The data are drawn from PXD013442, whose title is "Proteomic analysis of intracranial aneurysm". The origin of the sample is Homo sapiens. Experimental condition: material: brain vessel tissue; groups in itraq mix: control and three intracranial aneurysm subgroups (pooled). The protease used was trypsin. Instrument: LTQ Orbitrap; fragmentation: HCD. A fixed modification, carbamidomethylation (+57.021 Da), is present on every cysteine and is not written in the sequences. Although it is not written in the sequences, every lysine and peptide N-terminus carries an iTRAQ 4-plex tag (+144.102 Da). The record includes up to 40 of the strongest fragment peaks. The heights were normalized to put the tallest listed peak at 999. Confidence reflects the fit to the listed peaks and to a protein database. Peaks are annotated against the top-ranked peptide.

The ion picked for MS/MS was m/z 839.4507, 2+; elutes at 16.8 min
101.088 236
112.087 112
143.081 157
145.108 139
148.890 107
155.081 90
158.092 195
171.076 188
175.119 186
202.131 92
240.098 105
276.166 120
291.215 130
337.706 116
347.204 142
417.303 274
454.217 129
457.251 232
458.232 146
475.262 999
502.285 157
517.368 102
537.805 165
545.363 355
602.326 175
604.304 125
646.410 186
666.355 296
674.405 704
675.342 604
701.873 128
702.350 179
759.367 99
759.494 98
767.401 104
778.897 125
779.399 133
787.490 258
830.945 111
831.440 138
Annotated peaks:
- y4, 475.262
- b3, 674.405
- y6, 675.342
- b2, 545.363
- b9++, 666.355
- b1, 417.303
- b4, 787.490
- y4-H2O, 457.251
- y1-NH3, 158.092
- a3, 646.410
- y1, 175.119
- b8++, 602.326
- b7++, 537.805
- b6++, 502.285
- y4-NH3, 458.232
- y3, 347.204
- tag ion, 145.108
- precursor-NH3++ M+1, 831.440
- b10++, 701.873
- y5, 604.304
- y2, 276.166
- Imm-R-NH3, 112.087
- precursor-NH3++, 830.945
- a2, 517.368
- a4, 759.494
Best candidate: KQELSEAEQATR
Probability: 0.99
Formula: C64[13C]6H120N20[15N]2O25
Intensity explained: 76%
Backbone bonds with an ion: 10 of 11
From protein: Complement C3 (C3, P01024)
Location: 428-439
Observed mass: 1676.887 Da